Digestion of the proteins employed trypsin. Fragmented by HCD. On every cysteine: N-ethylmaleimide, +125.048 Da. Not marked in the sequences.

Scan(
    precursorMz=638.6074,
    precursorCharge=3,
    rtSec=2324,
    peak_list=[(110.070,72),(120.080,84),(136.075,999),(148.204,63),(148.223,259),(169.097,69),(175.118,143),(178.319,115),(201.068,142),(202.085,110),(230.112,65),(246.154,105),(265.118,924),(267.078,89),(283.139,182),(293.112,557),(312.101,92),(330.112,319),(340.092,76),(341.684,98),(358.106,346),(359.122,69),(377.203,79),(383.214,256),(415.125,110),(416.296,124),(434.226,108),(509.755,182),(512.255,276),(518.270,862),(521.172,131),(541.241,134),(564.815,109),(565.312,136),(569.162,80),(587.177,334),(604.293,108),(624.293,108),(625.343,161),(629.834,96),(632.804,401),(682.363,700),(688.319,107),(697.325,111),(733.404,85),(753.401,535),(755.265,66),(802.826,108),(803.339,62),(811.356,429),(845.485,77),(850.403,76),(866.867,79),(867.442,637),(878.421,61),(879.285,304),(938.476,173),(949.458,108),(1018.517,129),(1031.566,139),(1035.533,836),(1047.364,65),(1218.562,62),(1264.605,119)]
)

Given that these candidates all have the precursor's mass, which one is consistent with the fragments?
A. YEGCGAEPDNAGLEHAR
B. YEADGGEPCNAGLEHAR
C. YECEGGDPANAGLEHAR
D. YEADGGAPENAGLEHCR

The answer is YECEGGDPANAGLEHAR, option C.

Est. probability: 0.99
Matched peaks:
* 110.070 = imm(H)
* 136.075 = imm(Y)
* 169.097 = int(PA)
* 175.118 = y1
* 246.154 = y2
* 265.118 = a2
* 283.139 = int(PAN)
* 293.112 = b2
* 330.112 = int(EC-28)
* 341.684 = y6^2
* 358.106 = int(EC)
* 359.122 = int(EGGD)
* 377.203 = y7^2
* 383.214 = y3
* 415.125 = int(CEG)
* 434.226 = y8^2
* 509.755 = y10-17^2
* 512.255 = y4
* 518.270 = y10^2
* 521.172 = b3
* 541.241 = y15^3
* 604.293 = y12^2
* 624.293 = y13-17^2
* 625.343 = y5
* 632.804 = y13^2
* 682.363 = y6
* 688.319 = y14-18^2
* 697.325 = y14^2
* 753.401 = y7
* 811.356 = y15^2
* 850.403 = y8-17
* 866.867 = y16-18^2
* 867.442 = y8
* 879.285 = b7
* 938.476 = y9
* 1018.517 = y10-17
* 1035.533 = y10
* 1047.364 = b9
* 1264.605 = y13